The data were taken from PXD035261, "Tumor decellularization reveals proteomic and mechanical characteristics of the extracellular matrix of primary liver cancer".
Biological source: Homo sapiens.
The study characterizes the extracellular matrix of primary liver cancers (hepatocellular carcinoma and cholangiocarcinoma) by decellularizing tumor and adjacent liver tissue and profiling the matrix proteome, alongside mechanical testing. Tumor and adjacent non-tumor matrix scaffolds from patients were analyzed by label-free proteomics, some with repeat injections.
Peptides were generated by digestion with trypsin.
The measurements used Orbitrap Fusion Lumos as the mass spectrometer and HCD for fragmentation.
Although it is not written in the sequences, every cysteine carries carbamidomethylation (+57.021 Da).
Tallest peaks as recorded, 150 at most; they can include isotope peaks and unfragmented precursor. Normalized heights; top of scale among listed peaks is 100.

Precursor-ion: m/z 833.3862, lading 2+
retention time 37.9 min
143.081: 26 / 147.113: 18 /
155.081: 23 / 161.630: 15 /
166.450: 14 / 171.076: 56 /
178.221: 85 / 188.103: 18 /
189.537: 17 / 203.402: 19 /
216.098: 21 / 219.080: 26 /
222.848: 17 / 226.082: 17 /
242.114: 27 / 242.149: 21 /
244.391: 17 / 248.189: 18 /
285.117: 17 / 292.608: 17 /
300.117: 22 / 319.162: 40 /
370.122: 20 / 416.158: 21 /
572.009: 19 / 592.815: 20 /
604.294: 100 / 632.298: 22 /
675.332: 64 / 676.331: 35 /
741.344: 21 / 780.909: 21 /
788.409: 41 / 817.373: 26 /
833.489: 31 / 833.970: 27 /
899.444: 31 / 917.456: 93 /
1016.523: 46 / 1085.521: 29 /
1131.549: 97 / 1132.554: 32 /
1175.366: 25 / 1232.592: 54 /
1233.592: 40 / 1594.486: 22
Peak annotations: 147.113 -> y1, 188.103 -> int. NT-CO, 216.098 -> int. NT, 219.080 -> b2, 242.149 -> int. LAG, 319.162 -> y3, 416.158 -> b4-H2O, 604.294 -> y6, 675.332 -> y7, 676.331 -> y7 13C, 788.409 -> y8, 899.444 -> y9-H2O, 917.456 -> y9, 1016.523 -> y10, 1131.549 -> y11, 1132.554 -> y11 13C, 1232.592 -> b12, 1233.592 -> b12 13C
Leading candidate: MSNTTDVELAGLDGDK - secure, 99%
PTMs: none
Chemical formula: C67H112N18O29S
Calculated mass: 1664.7563 Da
Precursor error: +0.9 ppm
Intensity explained: 54%
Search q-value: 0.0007
Source protein: Protein transport protein Sec24C (SEC24C, P53992)
Protein positions: 772-787
Taxon: Homo sapiens
Cleavage: one end was not made by the enzyme
Residues whose order the peaks leave open: M1-S2, N3-T5, G11-L12, G14-D15